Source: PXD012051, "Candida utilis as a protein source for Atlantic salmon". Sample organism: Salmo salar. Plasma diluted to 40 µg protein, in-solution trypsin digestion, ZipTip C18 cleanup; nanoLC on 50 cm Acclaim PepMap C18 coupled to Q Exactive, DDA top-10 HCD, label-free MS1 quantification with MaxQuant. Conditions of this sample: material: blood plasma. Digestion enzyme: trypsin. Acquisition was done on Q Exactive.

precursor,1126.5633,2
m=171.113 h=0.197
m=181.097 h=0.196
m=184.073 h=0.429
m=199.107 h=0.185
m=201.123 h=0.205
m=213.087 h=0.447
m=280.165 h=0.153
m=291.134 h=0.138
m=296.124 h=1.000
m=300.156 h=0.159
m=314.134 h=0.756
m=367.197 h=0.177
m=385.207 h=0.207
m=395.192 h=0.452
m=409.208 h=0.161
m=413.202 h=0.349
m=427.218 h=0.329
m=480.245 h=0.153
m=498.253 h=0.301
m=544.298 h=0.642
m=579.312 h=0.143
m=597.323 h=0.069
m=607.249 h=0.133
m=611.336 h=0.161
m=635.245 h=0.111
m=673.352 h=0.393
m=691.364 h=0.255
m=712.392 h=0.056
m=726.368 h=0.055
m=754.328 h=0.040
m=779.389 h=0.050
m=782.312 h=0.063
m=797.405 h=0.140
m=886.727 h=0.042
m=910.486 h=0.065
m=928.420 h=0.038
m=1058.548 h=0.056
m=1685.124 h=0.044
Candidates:
  GLEPTVEALFGENGFFPDTVL 90%
Molecular formula: C105H154N22O33 | Precursor error: +3.2 ppm | Share of listed intensity explained: 61% | Cleavages seen: 9 of 20 | Order not fixed by the main ion series: G1-L2, P4-T5, F10-F15, P17-L21
Annotated peaks:
| m/z | ion |
|---|---|
| 171.11 | b2 |
| 296.12 | internal-PDT-H2O |
| 300.16 | b3 |
| 314.13 | internal-PDT |
| 413.20 | internal-PDTV |
| 427.22 | internal-EPTV |
| 480.25 | b5-H2O |
| 498.25 | b5 |
| 544.30 | y5 |
| 579.31 | b6-H2O |
| 597.32 | b6 |
| 611.34 | internal-PTVEAL |
| 673.35 | y6-H2O |
| 691.36 | y6 |
| 726.37 | b7 |
| 779.39 | b8-H2O |
| 797.41 | b8 |
| 910.49 | b9 |